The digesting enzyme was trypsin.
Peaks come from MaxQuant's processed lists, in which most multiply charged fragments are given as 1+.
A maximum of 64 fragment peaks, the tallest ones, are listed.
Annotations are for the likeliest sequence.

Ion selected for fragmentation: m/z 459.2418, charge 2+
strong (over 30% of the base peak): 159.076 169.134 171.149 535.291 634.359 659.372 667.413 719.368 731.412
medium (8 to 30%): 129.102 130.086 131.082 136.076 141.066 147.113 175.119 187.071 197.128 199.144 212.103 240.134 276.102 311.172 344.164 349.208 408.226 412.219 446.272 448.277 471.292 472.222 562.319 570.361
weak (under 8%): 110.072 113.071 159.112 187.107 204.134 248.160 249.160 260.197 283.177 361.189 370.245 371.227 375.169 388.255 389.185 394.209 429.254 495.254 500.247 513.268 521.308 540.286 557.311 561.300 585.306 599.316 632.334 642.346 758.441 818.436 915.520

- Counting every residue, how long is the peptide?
  Length: 8 residues.

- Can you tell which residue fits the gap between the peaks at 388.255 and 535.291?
  The spacing of 147.036 matches methionine (M) with oxidation, whose residue mass is 147.035.

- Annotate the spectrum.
  147.11: y(1) +K, 260.20: y(2) +I, 388.26: y(3) +Q, 535.29: y(4) +M[+15.9949], 634.36: y(5) +V, 731.41: y(6) +P, 187.07: b(2) +DA, 129.10: y(1)-H2O, 130.09: y(1)-NH3, 370.25: y(3)-H2O, 371.23: y(3)-NH3, 471.29: y(4)-CH4SO, 570.36: y(5)-CH4SO, 667.41: y(6)-CH4SO, 159.08: a(2), 344.16: int. PVM[+15.9949], 375.17: int. VM[+15.9949]Q, 389.19: int. M[+15.9949]QI, 472.22: int. PVM[+15.9949]Q, 585.31: int. PVM[+15.9949]QI

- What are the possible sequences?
  - DAPVM[+15.9949]QIK (99%)

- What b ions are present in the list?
  b2.

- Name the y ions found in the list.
  y1, y2, y3, y4, y5 and y6.

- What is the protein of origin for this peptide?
  Coatomer subunit alpha (LOC118270806, A0A9R0DV21, Spodoptera frugiperda), residues 358 to 365; it is shared, with other genes numbering 1.

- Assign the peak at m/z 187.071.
  At m/z 187.071 the ion is b(2), which denotes the first 2 residues (DA), charge 1+.